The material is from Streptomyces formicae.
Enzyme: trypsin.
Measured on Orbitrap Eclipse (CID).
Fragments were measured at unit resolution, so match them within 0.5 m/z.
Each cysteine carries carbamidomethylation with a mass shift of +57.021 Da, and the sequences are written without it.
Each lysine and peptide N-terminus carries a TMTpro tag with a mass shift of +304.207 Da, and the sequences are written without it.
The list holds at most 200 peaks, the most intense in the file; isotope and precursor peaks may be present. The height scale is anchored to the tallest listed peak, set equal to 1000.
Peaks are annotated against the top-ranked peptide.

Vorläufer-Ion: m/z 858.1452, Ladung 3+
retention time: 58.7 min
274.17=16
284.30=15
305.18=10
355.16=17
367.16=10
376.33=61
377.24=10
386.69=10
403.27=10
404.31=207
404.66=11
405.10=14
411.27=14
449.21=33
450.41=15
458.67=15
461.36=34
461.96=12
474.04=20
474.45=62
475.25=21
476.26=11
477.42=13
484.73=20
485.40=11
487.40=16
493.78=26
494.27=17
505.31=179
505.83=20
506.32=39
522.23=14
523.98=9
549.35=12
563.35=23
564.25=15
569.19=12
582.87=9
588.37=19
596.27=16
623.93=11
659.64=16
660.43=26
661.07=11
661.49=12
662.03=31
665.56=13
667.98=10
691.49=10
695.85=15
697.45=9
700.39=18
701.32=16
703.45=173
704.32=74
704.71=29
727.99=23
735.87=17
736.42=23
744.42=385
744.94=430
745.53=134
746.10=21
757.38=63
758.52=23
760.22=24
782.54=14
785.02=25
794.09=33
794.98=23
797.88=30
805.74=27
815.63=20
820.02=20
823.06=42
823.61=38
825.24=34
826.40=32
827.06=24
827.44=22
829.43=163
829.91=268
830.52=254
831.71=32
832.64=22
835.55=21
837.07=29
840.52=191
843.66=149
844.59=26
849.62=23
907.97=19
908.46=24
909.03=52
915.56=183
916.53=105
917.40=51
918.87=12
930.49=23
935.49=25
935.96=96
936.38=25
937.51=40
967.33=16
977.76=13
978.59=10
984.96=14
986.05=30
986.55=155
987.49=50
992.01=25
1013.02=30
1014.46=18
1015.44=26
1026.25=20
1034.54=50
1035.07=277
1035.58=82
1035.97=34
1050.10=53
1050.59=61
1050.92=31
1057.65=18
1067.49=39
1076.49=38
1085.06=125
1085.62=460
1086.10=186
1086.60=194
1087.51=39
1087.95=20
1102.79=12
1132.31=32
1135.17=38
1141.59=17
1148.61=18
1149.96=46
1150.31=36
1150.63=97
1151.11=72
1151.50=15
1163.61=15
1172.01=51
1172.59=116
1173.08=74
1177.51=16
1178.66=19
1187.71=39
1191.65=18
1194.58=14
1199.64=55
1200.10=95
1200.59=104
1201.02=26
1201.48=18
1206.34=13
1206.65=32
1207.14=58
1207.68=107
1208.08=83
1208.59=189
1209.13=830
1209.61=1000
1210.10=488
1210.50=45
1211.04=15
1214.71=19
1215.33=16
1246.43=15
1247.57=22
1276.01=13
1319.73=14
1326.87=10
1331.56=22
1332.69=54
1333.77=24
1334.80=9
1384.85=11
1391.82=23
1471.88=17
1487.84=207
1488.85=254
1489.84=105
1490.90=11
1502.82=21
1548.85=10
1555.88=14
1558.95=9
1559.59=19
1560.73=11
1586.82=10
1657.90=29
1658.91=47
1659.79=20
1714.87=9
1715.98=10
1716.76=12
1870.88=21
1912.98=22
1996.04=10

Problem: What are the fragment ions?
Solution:
mz,ion
757.38,y7
1487.84,y12
744.42,y12(2+)
794.09,y13(2+)
1657.90,y14
829.91,y14(2+)
935.96,y16(2+)
1034.54,y18(2+)
1085.06,y19(2+)
404.31,b1
505.31,b2
703.45,b4
915.56,b6
986.55,b7
1050.10,b16(2+)
1086.10,b17(2+)
1150.31,b18(2+)
1200.10,b19(2+)
1172.59,y8-17
376.33,a1
704.32,b4 iso1
758.52,y7 iso1
916.53,b6 iso1
987.49,b7 iso1

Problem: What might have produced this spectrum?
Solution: VTPTPDAVPGSGKGPEAEVR
Confidence in the match: almost certain
Alternative assignments: none

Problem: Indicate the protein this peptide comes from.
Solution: Putative secreted alkaline phosphatase (KY5_2046, A0A291Q6J6), residues 46 to 65.

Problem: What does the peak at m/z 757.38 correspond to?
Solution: The peak at m/z 757.38 is assigned to y7, which represents the last 7 residues (GPEAEVR), charge 1+.